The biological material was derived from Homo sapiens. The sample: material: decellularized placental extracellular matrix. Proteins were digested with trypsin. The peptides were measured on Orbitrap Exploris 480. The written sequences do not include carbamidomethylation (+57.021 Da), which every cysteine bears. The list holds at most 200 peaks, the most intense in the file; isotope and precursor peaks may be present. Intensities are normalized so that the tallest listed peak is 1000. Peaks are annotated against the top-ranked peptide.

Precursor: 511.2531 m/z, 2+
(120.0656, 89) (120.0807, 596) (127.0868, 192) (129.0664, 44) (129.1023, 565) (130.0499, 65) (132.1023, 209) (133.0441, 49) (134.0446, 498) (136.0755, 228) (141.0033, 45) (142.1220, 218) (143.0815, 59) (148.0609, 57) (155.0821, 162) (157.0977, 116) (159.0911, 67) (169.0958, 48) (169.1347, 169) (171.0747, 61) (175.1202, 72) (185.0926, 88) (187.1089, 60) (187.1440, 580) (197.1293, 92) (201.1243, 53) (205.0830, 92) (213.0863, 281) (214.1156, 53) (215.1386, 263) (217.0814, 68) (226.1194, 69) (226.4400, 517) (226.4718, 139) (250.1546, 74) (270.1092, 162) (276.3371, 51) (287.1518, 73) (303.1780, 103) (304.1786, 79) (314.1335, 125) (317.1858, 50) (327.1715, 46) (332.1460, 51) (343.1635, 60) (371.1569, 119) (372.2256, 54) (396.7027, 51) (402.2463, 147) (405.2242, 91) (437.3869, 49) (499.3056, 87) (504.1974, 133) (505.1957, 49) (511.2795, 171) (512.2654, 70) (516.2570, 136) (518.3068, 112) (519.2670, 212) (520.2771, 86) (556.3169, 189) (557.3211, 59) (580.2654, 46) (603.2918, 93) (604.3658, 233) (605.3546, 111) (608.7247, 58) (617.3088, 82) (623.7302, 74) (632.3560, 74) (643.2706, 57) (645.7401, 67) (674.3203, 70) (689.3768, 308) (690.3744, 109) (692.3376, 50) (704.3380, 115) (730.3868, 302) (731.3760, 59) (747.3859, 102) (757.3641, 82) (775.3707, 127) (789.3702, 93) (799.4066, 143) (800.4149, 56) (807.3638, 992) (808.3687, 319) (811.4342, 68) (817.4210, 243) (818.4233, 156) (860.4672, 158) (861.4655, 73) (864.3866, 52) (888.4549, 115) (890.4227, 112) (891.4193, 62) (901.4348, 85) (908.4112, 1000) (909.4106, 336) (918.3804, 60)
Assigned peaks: y1 +D at 134.0446 | y2 +A at 205.0830 | y5 +PDS at 504.1974 | y7 +FR at 807.3638 | y8 +T at 908.4112 | b2 +IT at 215.1386 | b4 +FR at 518.3068 | b6 +PD at 730.3868 | b7 +S at 817.4210 | b8 +A at 888.4549 | y6-NH3 at 643.2706 | b2-H2O at 197.1293 | b7-H2O at 799.4066 | a2 at 187.1440 | a8 at 860.4672 | internal-PDSA at 371.1569 | internal-TFR at 405.2242 | internal-FRPD at 516.2570 | immonium F at 120.0807 | b7-H2O isotope at 800.4149 | y7 isotope at 808.3687 | b7 isotope at 818.4233 | a8 isotope at 861.4655 | y8 isotope at 909.4106
Putative peptide: ITFRPDSAD (prob. 0.98)
Mods: none
Theoretical neutral mass: 1020.4876 Da
Backbone bonds with an ion: 6 of 8
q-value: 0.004
Source protein: Basement membrane-specific heparan sulfate proteoglycan core protein (HSPG2, P98160)
Protein positions: 3690-3698
Protein's organism: Homo sapiens
Termini: one end was not made by the enzyme